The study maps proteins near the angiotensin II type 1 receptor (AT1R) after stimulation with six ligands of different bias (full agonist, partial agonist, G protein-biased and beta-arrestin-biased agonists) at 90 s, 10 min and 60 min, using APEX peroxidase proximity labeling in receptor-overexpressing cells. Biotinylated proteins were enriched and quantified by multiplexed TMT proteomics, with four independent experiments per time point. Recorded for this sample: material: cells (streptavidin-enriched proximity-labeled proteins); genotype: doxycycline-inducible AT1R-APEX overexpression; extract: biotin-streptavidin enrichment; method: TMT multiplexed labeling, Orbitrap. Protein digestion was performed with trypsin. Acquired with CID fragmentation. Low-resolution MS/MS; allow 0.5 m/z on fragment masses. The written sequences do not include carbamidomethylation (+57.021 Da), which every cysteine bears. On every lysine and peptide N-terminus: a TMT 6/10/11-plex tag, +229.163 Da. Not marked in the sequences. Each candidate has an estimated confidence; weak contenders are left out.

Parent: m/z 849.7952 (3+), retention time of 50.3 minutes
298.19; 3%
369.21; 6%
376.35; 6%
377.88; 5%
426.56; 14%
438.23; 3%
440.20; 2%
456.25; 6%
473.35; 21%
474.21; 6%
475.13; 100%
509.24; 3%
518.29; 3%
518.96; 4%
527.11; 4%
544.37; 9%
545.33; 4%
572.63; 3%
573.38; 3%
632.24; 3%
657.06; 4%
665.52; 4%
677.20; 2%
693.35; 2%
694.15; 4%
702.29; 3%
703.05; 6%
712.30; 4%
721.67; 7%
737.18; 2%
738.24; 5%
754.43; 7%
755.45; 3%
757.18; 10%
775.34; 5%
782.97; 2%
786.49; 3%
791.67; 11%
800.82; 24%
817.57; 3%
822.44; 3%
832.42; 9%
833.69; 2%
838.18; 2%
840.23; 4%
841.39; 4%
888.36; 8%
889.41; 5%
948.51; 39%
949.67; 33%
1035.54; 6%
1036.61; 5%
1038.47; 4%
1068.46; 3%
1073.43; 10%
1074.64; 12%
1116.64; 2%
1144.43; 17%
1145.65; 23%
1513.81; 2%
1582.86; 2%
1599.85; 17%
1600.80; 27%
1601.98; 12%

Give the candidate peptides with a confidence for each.
TDDDVIGQAPAEASPPPIAPK
How sure: 0.99

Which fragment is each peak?
m/z 475.13: y7++
m/z 948.51: y7+
m/z 800.82: b14++
m/z 473.35: y2+
m/z 1144.43: b9+
m/z 1599.85: b14+
m/z 426.56: y6++
m/z 791.67: b14-H2O++ or b14-NH3++
m/z 757.18: b5-H2O+ or b13++
m/z 1073.43: b8+
m/z 544.37: y3+
m/z 888.36: b6+
m/z 754.43: y5+
m/z 376.35: y1+
m/z 474.21: y2+ 13C
m/z 1035.54: y8+
m/z 456.25: y2-NH3+
m/z 775.34: b5+
m/z 377.88: y5++
m/z 889.41: b6+ 13C
m/z 545.33: y3+ 13C
m/z 712.30: b12-H2O++
m/z 702.29: y12++
m/z 755.45: y5+ 13C
m/z 518.29: y8++
m/z 693.35: y12-H2O++

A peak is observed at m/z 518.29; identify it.
For m/z 518.29, the assignment is y8++: the last 8 residues (SPPPIAPK), charge 2+.